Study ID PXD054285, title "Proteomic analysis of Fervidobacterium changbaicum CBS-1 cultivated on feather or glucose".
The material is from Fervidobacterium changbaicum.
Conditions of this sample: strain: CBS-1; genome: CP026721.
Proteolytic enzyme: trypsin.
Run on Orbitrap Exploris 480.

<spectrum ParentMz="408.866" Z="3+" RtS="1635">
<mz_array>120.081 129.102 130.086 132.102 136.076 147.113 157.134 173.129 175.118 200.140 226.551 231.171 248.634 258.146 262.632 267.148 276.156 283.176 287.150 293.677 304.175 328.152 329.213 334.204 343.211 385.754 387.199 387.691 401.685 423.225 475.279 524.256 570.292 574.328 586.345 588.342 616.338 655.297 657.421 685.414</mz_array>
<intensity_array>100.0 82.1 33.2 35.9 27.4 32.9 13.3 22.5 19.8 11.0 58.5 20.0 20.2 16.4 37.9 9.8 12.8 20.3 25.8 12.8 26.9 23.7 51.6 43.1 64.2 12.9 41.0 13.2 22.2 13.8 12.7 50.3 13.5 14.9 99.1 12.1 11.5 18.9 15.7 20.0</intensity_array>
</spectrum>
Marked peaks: 147.113 = y1 +K; 276.156 = y2 +E; 423.225 = y3 +F; 570.292 = y4 +F; 387.199 = b3 +RTE; 524.256 = b4 +H; 262.632 = b4++; 655.297 = b5 +M; 328.152 = b5++; 401.685 = b6++ +F; 129.102 = y1-H2O; 130.086 = y1-NH3; 258.146 = y2-H2O; 120.081 = immonium F
Leading candidate: RTEHMFFEK [confident, 99%]
Mods: none; Monoisotopic mass: 1223.5757 Da; Matched intensity: 42%; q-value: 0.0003; Source protein: Pyruvate, phosphate dikinase (CBS1_01605, A0ABX5QQD2); Residues: 567-575; Cleavage: one end was not made by the enzyme; Stretches of unproven order: R1-E3